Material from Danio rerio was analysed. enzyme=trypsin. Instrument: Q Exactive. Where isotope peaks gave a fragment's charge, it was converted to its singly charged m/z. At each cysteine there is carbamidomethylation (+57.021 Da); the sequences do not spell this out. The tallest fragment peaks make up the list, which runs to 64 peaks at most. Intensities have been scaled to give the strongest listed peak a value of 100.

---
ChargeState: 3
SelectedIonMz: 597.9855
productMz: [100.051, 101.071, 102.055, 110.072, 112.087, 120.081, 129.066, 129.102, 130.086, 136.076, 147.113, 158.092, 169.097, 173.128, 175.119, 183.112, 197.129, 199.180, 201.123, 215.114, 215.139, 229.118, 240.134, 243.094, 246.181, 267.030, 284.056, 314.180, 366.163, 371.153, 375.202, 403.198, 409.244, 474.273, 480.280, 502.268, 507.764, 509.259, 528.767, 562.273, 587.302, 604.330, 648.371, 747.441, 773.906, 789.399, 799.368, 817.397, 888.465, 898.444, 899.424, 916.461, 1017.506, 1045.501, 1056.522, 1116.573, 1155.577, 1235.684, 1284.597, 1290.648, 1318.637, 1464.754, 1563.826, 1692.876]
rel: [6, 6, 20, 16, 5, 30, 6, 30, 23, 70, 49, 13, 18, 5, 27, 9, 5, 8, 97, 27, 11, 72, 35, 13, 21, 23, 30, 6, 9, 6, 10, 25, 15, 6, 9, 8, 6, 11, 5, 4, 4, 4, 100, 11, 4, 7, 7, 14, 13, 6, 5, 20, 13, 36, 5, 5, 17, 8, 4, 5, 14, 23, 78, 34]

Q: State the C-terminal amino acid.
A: K, lysine.

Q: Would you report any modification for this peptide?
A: No modifications to list.

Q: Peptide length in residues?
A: 16 residues.

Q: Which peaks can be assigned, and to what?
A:
101.071: imm(Q)
102.055: imm(E)
112.087: imm(R-NH3)
120.081: imm(F)
129.102: y1-H2O
130.086: y1-NH3
136.076: imm(Y)
147.113: y1
169.097: int(PA)
197.129: int(VP)
201.123: a2
229.118: b2
240.134: int(PAA)
246.181: y2
403.198: int(PAAY)
409.244: y3
480.280: y4
502.268: int(PAAYV)
648.371: y6
747.441: y7
773.906: y14-NH3 2+
898.444: b8
1017.506: a9
1045.501: b9
1235.684: y11
1464.754: y13
1563.826: y14
1692.876: y15

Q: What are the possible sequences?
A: VEVNDRQGFVPAAYVK (99%)

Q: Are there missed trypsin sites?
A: The missed-cleavage count is 1, with no cut after R6.

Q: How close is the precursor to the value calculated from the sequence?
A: Theory gives m/z 597.9845; the error is then +1.7 ppm.